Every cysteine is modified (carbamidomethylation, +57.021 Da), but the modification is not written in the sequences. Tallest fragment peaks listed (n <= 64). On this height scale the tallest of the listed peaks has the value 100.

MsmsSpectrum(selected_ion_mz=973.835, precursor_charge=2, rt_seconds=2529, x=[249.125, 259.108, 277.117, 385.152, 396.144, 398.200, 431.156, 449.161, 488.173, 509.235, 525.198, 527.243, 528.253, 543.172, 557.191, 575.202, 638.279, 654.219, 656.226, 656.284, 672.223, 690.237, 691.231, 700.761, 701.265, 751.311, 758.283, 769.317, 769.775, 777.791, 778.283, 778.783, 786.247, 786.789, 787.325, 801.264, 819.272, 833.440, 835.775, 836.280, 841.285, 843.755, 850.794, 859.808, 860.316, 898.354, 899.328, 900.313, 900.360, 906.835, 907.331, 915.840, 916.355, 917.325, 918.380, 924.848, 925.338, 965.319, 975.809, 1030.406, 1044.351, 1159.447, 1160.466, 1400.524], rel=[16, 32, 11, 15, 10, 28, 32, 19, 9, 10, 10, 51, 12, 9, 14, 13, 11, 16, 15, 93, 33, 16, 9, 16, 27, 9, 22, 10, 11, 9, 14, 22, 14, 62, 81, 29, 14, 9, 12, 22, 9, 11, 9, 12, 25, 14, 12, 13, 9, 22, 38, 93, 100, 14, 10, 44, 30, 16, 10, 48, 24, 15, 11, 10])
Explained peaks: {"398.200": "y3 +HEL", "527.243": "y4 +E", "656.284": "y5 +E", "787.325": "y6 +M", "916.355": "y7 +E", "1030.406": "y8 +N", "1159.447": "y9 +E", "835.775": "y14²⁺", "277.117": "b2 +EF", "449.161": "b4 +GD", "843.755": "b14²⁺", "509.235": "y4-H2O", "638.279": "y5-H2O", "769.317": "y6-H2O", "898.354": "y7-H2O", "1400.524": "y12-H3PO4", "700.761": "y12-H3PO4²⁺", "758.283": "y13-H3PO4²⁺", "786.789": "y14-H3PO4²⁺", "860.316": "y15-H3PO4²⁺", "900.313": "y15-H2O²⁺", "259.108": "b2-H2O", "431.156": "b4-H2O", "488.173": "b5-H2O", "575.202": "b6-H3PO4", "690.237": "b7-H3PO4", "819.272": "b8-H3PO4", "249.125": "a2", "924.848": "precursor-H3PO4²⁺", "965.319": "precursor-NH3²⁺", "701.265": "y12-H3PO4²⁺ iso1", "836.280": "y14²⁺ iso1"}
Proposed sequence: EFGDGS(+79.97)DENEMEEHEL
Certainty: high, 99%
Mods: phosphorylation on S6
Chemical formula: C75H108N19O38PS
Theoretical neutral mass: 1945.6561 Da
Explained intensity: 62%
Backbone bonds with an ion: 10 of 15
Precursor neutral mass: 1945.655 Da
Peptide ends: one end was not made by the enzyme

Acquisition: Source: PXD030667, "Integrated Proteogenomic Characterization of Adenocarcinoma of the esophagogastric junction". The analysed material came from Homo sapiens. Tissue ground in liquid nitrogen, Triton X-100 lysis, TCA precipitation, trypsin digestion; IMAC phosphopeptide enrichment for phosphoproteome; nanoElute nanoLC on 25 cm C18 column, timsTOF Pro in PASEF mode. Proteins were proteolysed with trypsin.